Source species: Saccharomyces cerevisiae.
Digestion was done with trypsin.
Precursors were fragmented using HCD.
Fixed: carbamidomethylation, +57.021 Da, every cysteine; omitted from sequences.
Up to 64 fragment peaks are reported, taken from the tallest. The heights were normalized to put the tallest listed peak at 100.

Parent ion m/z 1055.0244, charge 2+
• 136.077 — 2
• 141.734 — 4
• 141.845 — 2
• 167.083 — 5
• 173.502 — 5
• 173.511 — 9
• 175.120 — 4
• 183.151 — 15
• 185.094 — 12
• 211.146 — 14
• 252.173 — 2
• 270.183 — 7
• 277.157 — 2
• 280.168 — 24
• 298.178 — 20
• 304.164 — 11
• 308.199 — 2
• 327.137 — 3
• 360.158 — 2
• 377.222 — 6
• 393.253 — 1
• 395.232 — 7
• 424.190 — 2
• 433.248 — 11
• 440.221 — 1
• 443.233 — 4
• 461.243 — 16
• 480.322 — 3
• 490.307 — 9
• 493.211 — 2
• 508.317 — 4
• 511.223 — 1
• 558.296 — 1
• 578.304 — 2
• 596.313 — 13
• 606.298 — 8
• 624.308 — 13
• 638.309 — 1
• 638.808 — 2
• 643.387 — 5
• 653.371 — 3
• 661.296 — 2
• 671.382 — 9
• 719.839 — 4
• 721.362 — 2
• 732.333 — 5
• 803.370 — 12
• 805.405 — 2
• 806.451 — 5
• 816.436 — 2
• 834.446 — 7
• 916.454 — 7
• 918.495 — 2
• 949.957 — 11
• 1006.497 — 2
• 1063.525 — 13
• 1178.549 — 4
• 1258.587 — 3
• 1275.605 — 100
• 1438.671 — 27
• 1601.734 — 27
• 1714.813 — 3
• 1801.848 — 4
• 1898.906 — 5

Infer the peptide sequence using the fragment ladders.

Converting the precursor at m/z 1055.0244 (2+) to neutral mass gives 2108.034 Da.

y ladder, starting at 19.018 for water plus a proton, read from the C-terminus:
y1 175.120: +156.102 = R
y2 304.164: +129.044 = E
y(n) 661.296: +357.132 = a gap, left open
y(n) 732.333: +71.037 = A
y(n) 803.370: +71.037 = A
y(n) 916.454: +113.084 = L/I
y(n) 1063.525: +147.071 = F
y(n) 1178.549: +115.024 = D
y(n) 1275.605: +97.056 = P
y(n) 1438.671: +163.066 = Y
y(n) 1601.734: +163.063 = Y
y(n) 1714.813: +113.079 = L/I
y(n) 1801.848: +87.035 = S
y(n) 1898.906: +97.058 = P
The last y ion falls 210.14 short of MH+, which corresponds to tentatively L/I + P, order unknown

b series, reading in from the N-terminus, initial value a proton (1.007):
b2 211.146: +210.139 = tentatively L/I + P, order unknown
b3 308.199: +97.053 = P
b4 395.232: +87.033 = S
b5 508.317: +113.085 = L/I
b6 671.382: +163.065 = Y
b7 834.446: +163.064 = Y

Partial sequence: (210.139 Da)PSLYYPDFLAA(357.132 Da)ER. Mass does not tell L from I, so L stands for either.

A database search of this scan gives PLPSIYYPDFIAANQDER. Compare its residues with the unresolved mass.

Gap 210.139 -> PL (210.137)
Gap 357.132 -> NQD (357.128)
The peptide's calculated mass is 2108.021 Da.

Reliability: 0.99
Interpreted peaks: 136.077 is immonium Y; 167.083 is int(PS-H2O); 175.120 is y1+; 183.151 is a2+; 185.094 is int(PS); 211.146 is b2+; 277.157 is int(IY); 280.168 is int(LPS-H2O); 298.178 is int(LPS); 304.164 is y2+; 308.199 is b3+; 327.137 is int(YY); 360.158 is int(PDF); 377.222 is b4-H2O+; 395.232 is b4+; 424.190 is int(YYP); 440.221 is int(IYY); 461.243 is int(PSIY); 480.322 is a5+; 490.307 is b5-H2O+; 508.317 is b5+; 624.308 is int(PSIYY); 638.309 is y11++; 638.808 is y11++ isotope; 643.387 is a6+; 653.371 is b6-H2O+; 661.296 is y5+; 671.382 is b6+; 719.839 is y12++; 721.362 is int(PSIYYP); 732.333 is y6+; 803.370 is y7+; 806.451 is a7+; 816.436 is b7-H2O+; 834.446 is b7+; 916.454 is y8+; 949.957 is y16++; 1006.497 is y17++; 1063.525 is y9+; 1178.549 is y10+; 1258.587 is y11-NH3+; 1275.605 is y11+; 1438.671 is y12+; 1601.734 is y13+; 1714.813 is y14+; 1801.848 is y15+; 1898.906 is y16+